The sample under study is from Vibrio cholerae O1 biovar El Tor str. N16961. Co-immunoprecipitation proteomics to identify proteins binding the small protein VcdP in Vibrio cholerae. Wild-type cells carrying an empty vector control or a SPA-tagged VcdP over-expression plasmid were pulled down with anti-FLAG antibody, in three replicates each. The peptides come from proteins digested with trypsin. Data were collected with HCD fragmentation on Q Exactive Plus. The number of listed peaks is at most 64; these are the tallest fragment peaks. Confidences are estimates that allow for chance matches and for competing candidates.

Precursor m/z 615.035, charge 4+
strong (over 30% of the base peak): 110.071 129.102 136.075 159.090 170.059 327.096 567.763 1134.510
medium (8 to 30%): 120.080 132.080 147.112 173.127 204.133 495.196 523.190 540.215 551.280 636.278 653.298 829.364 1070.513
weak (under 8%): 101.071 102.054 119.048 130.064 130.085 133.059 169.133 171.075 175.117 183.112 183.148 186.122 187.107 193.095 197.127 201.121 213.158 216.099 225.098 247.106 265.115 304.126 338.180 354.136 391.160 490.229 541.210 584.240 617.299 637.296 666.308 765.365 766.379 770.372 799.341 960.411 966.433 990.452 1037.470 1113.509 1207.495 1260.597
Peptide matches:
#1 WESHIYSGYTVPAHYDSM[+15.9949]IGK [near certain, 99%]
Mods: oxidation on M18
Theoretical neutral mass: 2456.1107 Da
Bonds covered: 12 of 20
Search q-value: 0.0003
From protein: Biotin carboxylase (VC_0295, Q9KV62)
Location: 367-387
Species: Vibrio cholerae
Neutral mass: 2456.111 Da
Assignments:
102.054: E immonium
110.071: H immonium
129.102: y1-H2O
130.085: y1-NH3
136.075: Y immonium
147.112: y1
159.090: W immonium
169.133: internal-VP-CO
173.127: internal-TV-CO
183.112: internal-TV-H2O
186.122: y2-H2O
187.107: y2-NH3
197.127: internal-VP
201.121: internal-TV
204.133: y2
225.098: internal-SH
247.106: internal-YT-H2O
265.115: internal-YT
338.180: internal-SHI
354.136: internal-ESH
540.215: b4
551.280: y5
567.763: y10(2+)
584.240: internal-PAHYD
617.299: y11(2+)
636.278: b16(3+)
653.298: b5
666.308: y6
829.364: y7
960.411: b8
966.433: y8
1037.470: y9
1070.513: y10-CH4SO
1134.510: y10